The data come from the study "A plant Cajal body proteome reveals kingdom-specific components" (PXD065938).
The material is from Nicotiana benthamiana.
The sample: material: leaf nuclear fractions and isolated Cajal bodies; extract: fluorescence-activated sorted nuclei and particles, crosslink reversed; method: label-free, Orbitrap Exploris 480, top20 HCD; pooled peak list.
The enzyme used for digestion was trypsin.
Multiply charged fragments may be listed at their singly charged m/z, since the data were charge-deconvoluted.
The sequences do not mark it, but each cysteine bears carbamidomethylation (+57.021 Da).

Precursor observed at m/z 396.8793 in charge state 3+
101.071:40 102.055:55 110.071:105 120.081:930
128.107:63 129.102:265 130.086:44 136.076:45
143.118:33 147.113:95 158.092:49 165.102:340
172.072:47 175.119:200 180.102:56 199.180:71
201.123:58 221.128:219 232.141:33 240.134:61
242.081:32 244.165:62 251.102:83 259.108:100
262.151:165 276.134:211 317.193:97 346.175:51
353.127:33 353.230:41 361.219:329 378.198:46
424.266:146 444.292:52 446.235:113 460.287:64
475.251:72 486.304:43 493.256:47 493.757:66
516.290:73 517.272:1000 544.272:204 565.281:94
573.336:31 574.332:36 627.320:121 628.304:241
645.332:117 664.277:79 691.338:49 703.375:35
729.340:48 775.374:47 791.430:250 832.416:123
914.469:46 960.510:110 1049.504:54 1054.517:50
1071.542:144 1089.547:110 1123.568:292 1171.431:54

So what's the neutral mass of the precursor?
The neutral mass is 1187.616 Da, from (m/z − 1.00728) × 3.

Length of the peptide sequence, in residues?
10 residues.

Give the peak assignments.
y1 +R 175.119
y2 +S 262.151
y3 +V 361.219
y4 +V 460.287
y5 +N 574.332
y6 +E 703.375
y7 +E 832.416
y8 +K 960.510
y9 +E 1089.547
b6 729.340
y1-NH3 158.092
y9-H2O 1071.542
a2 201.123
imm E 102.055

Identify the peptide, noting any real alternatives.
VEKEENVVSR
How sure: 99%

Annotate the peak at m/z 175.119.
m/z 175.119 = y1; the last residue (R), charge 1+.

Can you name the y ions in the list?
y1, y2, y3, y4, y5, y6, y7, y8 and y9.

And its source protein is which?
Cleavage and polyadenylation specificity factor subunit 6-like (LOC104237032, A0A1U7XIC9, Nicotiana sylvestris), residues 98 to 107; the same sequence is also encoded elsewhere (other genes: 4).